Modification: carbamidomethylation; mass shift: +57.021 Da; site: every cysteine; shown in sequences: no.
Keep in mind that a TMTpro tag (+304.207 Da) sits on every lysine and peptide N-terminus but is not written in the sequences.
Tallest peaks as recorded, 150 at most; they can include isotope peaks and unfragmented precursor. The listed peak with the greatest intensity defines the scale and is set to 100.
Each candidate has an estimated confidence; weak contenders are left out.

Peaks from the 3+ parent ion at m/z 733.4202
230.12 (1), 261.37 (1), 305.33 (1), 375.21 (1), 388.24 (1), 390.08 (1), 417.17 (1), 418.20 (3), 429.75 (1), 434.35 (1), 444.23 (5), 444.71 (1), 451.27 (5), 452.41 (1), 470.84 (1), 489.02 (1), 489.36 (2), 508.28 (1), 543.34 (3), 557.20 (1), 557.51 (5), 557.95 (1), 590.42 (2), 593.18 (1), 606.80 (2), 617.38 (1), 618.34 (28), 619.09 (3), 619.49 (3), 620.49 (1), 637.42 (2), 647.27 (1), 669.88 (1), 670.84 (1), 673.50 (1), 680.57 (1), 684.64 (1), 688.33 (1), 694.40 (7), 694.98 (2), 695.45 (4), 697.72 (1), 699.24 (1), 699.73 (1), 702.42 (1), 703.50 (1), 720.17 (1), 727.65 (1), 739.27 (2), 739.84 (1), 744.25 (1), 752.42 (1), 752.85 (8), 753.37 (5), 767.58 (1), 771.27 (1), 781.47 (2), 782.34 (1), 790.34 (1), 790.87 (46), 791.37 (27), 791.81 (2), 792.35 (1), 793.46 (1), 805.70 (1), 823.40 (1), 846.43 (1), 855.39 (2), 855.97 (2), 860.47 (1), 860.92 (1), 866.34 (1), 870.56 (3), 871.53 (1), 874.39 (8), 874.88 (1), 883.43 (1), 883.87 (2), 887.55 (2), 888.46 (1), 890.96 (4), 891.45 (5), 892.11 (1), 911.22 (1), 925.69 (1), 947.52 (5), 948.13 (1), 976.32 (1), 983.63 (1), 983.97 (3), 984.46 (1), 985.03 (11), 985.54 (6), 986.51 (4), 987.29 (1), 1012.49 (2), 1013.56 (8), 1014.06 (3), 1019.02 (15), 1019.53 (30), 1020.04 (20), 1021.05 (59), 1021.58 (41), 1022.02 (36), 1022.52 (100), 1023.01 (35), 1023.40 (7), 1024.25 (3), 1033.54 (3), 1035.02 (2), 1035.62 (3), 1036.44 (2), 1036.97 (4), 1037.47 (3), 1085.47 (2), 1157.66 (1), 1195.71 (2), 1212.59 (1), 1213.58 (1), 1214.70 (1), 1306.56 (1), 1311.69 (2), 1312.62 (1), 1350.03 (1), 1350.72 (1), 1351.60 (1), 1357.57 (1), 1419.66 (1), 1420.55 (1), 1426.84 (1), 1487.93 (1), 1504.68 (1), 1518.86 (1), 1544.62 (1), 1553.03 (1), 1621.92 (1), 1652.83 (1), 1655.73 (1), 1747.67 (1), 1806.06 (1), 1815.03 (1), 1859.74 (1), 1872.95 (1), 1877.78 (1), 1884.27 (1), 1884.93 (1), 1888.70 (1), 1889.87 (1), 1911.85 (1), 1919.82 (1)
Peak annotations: [(451.27, "y1 +K"), (637.42, "y2 +W"), (694.40, "y3 +G"), (1085.47, "y6 +VYE"), (543.34, "y6²⁺"), (1311.69, "y8 +PE"), (790.87, "y10²⁺ +LR"), (891.45, "y12²⁺ +AE"), (418.20, "b1 +L"), (618.34, "b3 +AE"), (444.23, "b5²⁺ +LR"), (557.51, "b7²⁺ +PE"), (752.85, "b10²⁺ +VYE"), (874.39, "b12²⁺ +GW"), (870.56, "b5-NH3"), (452.41, "y1 iso1"), (871.53, "b5-NH3 iso1"), (1312.62, "y8 iso1")]
Interpretation: LAELRPEVYEGWK
Confidence: very high
Modified residues: only the fixed ones
Molecular formula: C90[13C]14H162N20[15N]4O27
Precursor error: -0.2 ppm
Matched intensity: 20%
Source protein: TraB protein (KY5_2571, A0A291Q7A6)
Taxon: Streptomyces formicae
Precursor neutral mass: 2197.239 Da

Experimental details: Species of origin: Streptomyces formicae. Experimental condition: material: whole-cell biomass; medium: SFM agar; time: 5 days growth. Digestion was done with trypsin. Acquisition details: instrument Orbitrap Eclipse, fragmentation CID. MS2 resolution: low (0.5 m/z tolerance).